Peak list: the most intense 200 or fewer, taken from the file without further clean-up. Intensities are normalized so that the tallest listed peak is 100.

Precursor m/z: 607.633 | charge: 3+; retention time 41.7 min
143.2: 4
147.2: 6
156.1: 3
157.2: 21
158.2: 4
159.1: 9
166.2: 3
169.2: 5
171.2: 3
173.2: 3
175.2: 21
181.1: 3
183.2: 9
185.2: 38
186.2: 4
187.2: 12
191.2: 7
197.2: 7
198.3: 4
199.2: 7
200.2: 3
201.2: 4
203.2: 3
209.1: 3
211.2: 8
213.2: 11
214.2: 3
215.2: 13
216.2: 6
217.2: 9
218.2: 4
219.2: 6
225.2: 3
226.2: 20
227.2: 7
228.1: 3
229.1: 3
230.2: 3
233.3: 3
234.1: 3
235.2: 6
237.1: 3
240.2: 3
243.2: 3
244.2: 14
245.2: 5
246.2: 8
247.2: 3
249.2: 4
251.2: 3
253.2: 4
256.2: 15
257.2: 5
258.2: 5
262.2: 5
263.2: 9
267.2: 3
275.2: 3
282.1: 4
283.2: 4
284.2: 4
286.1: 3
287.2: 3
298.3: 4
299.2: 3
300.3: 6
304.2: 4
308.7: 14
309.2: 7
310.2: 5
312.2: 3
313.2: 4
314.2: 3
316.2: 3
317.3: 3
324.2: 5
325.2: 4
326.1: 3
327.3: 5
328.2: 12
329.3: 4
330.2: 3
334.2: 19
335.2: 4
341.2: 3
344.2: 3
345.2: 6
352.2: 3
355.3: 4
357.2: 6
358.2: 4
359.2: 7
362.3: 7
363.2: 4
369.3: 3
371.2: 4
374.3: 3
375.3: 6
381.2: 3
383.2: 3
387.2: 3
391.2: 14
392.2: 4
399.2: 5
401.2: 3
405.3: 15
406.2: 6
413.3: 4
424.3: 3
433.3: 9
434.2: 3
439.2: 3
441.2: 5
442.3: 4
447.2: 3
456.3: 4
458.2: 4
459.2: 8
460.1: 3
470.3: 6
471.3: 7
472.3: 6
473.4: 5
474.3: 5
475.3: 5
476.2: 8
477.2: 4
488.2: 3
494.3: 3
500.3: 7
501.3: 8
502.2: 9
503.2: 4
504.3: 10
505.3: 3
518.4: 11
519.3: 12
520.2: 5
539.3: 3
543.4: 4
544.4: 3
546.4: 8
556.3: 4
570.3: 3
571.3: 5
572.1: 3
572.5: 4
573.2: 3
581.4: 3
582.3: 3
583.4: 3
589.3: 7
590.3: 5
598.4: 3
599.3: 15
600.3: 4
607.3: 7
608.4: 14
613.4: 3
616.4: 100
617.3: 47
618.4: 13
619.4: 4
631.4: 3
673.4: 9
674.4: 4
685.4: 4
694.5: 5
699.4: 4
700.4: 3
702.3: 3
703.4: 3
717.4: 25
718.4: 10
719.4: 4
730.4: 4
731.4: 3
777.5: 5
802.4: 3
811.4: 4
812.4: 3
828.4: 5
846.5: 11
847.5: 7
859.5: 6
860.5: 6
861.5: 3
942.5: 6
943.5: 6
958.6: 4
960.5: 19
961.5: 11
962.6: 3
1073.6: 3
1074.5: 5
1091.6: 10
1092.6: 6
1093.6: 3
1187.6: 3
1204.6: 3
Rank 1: IAAFDVLMNETPQSER 0.99
PTMs: none | Calculated mass: 1819.8774 Da | Intensity explained: 30% | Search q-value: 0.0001 | Observed mass: 1819.877 Da | Order taken from the database: I1-A2, F4-D5, V6-L7
Identified fragments: 157.2 a2 or y1-18, 175.2 y1, 185.2 b2, 256.2 b3, 304.2 y2, 308.7 y5^2, 391.2 y3, 392.2 y3 isotope, 501.3 y4-18 or b5-17, 502.2 y4-17, 503.2 y4-17 isotope, 518.4 b5, 519.3 y4, 520.2 y4 isotope, 599.3 b6-18 or y5-17, 616.4 y5, 717.4 y6, 718.4 y6 isotope, 846.5 y7, 847.5 y7 isotope, 960.5 y8, 961.5 y8 isotope, 1091.6 y9, 1092.6 y9 isotope

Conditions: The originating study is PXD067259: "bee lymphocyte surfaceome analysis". Sample from Apis mellifera. The sample: material: hemocytes; extract: cell-surface tryptic shaving peptides. Proteolysis was carried out with trypsin. Mass spectrometer Orbitrap Exploris 240, fragmentation HCD. The fragment scans are low resolution (about ±0.5 m/z).